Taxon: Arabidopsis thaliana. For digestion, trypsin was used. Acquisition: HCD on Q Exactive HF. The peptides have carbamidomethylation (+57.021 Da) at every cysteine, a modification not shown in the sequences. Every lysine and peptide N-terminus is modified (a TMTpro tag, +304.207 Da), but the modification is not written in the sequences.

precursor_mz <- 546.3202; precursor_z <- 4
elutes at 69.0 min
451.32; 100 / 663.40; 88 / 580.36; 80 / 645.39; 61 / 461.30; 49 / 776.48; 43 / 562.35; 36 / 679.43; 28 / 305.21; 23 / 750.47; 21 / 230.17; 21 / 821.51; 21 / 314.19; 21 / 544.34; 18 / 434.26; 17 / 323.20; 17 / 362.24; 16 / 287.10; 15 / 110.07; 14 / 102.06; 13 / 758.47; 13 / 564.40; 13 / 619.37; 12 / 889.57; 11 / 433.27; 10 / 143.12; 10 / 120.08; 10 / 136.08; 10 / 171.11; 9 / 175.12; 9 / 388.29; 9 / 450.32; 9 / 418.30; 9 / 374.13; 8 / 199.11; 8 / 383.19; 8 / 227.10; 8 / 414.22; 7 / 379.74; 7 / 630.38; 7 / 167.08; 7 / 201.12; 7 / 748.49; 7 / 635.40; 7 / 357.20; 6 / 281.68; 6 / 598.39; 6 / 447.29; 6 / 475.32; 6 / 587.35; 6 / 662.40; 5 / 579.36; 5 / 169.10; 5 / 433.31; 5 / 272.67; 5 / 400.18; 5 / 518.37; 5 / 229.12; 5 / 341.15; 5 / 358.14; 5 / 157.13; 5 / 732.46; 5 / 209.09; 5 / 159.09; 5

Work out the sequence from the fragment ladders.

At charge 4+, a precursor m/z of 546.3202 gives a neutral mass of 2181.252 Da.

y ions read from the C-terminal end; the starting point is water plus a proton (19.018):
y1 451.32: +432.30 = K(+304.21)
y2 580.36: +129.04 = E
y3 679.43: +99.07 = V
y4 750.47: +71.04 = A
y5 821.51: +71.04 = A
The last y ion falls 1360.75 short of MH+, which corresponds to an open gap

b ladder (N-terminus first), start = proton (1.007):
b1 362.24: +361.23 = G with the terminal +304.21
b2 461.30: +99.06 = V
b3 562.35: +101.05 = T
b4 663.40: +101.05 = T
b5 776.48: +113.08 = L/I
b6 889.57: +113.09 = L/I

Across the two ladders, b 889.57 to the complement of y 821.51: 472.19 = an open gap

Combined: GVTTLL[gap 472.19]AAVEK. These steps give only the mass of each gap. Each L may be isoleucine.

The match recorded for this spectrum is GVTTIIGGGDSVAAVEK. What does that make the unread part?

472.19 = GGGDSV (calculated 472.192)
Peptide mass: 2181.250 Da (calculated).

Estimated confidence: very high
Peaks accounted for: 102.06 = imm E | 143.12 = int. IG-CO | 171.11 = int. IG | 201.12 = int. VT | 229.12 = int. VE | 281.68 = y2-H2O++ | 287.10 = int. GGGD | 305.21 = whole tag | 362.24 = b1 | 433.31 = a2 | 451.32 = y1 | 461.30 = b2 | 544.34 = b3-H2O | 562.35 = b3 | 580.36 = y2 | 635.40 = a4 | 645.39 = b4-H2O | 662.40 = y3-NH3 | 663.40 = b4 | 679.43 = y3 | 732.46 = y4-H2O | 748.49 = a5 | 750.47 = y4 | 758.47 = b5-H2O | 776.48 = b5 | 821.51 = y5 | 889.57 = b6